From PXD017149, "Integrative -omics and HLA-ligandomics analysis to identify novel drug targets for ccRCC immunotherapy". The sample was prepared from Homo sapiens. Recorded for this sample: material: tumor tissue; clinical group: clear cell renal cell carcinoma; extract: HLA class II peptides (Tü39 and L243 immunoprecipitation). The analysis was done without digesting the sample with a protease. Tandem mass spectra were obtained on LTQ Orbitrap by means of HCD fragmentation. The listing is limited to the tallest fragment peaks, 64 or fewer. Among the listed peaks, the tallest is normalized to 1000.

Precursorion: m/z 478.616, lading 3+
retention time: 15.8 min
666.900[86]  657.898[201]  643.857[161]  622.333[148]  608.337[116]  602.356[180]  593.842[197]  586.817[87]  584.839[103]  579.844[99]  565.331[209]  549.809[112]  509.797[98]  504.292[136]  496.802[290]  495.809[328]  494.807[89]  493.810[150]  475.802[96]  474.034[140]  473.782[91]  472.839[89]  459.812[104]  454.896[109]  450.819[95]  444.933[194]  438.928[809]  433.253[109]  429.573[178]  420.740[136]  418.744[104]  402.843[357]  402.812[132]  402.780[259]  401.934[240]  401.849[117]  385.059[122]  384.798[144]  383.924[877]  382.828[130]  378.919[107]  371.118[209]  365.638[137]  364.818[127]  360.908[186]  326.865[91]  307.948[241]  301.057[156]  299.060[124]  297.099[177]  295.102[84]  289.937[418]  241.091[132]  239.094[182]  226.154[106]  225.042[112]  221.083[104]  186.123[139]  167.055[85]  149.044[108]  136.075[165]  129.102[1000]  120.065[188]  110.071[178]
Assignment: RALYAQARAKGKT
ID confidence: 90%
Calculated monoisotopic mass: 1432.8263 Da
Matched intensity: 8%
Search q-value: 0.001
Organism: Homo sapiens
Precursor neutral mass: 1432.826 Da
Identified fragments: y_1 120.065; b_4 504.292; b_10++ 565.331; b_11++ 593.842; b_11-H2O++ 584.839; imm Y 136.075